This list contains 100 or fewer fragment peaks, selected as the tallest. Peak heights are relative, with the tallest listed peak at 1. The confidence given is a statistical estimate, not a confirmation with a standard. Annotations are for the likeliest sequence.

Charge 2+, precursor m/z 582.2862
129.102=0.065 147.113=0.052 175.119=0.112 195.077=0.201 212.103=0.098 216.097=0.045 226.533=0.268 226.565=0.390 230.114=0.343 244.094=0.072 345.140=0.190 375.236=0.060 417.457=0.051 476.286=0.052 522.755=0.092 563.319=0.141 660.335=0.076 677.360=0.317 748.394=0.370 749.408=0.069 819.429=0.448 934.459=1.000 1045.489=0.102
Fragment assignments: 175.119 -> y1 +R; 375.236 -> y3 +SL; 476.286 -> y4 +T; 563.319 -> y5 +S; 677.360 -> y6 +N; 748.394 -> y7 +A; 819.429 -> y8 +A; 934.459 -> y9 +D; 230.114 -> b2 +TQ; 345.140 -> b3 +D; 660.335 -> y6-NH3; 1045.489 -> y10-NH3; 522.755 -> y10-H2O²⁺; 212.103 -> b2-H2O; 216.097 -> internal QD-CO; 244.094 -> internal QD
Peptide matches:
1) TQDAANSTSLR: very strong
Modifications: none
Molecular formula: C45H78N16O20
Calculated monoisotopic mass: 1162.5578 Da
Share of listed intensity explained: 76%
Bond coverage: 8 of 10
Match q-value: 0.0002
Source protein: Importin N-terminal domain-containing protein (FOMPIDRAFT_1139559, S8FW71)
Protein positions: 796-806

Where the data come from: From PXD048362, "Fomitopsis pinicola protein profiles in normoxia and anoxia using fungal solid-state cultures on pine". Sample from Fomitopsis pinicola. The proteins underwent trypsin digestion. Analysis was carried out on Orbitrap Exploris 480.